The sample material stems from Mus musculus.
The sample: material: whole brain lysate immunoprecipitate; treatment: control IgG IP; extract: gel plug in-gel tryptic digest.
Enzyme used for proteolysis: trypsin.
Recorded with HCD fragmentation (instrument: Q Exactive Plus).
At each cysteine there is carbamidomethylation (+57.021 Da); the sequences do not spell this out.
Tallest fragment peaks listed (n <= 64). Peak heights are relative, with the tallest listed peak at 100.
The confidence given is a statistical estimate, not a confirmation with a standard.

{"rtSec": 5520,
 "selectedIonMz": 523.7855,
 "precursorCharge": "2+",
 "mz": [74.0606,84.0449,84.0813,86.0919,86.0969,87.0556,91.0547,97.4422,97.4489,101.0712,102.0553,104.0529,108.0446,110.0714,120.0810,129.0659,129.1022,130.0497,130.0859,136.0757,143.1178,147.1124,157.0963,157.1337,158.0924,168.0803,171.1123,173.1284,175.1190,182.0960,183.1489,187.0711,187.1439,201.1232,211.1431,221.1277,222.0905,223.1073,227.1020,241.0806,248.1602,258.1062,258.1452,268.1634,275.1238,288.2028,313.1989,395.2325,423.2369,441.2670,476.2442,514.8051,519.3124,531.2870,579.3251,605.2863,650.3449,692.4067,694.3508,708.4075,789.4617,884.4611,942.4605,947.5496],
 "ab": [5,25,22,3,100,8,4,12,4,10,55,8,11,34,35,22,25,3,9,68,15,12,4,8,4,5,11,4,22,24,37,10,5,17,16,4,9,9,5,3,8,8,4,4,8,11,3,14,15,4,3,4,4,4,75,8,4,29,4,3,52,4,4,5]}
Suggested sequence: AGEPLGVTFR
Est. probability: 99%
Calculated monoisotopic mass: 1045.5556 Da
Error: +0.8 ppm
Cleavages seen: 6 of 9
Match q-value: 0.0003
Measured neutral mass: 1045.556 Da
Order not fixed by the main ion series: A1-G2, G6-V7, T8-F9
Peaks accounted for: {"Imm-T": 74.0606, "Imm-E-H2O": 84.0449, "Imm-L/I": 86.0969, "a2": 101.0712, "Imm-E": 102.0553, "Imm-F": 120.0810, "b2": 129.0659, "y1-NH3": 158.0924, "y1": 175.1190, "b3": 258.1062, "internal GVT": 258.1452, "internal PLG": 268.1634, "y7²⁺": 395.2325, "y3": 423.2369, "y5": 579.3251, "y6": 692.4067, "y7": 789.4617}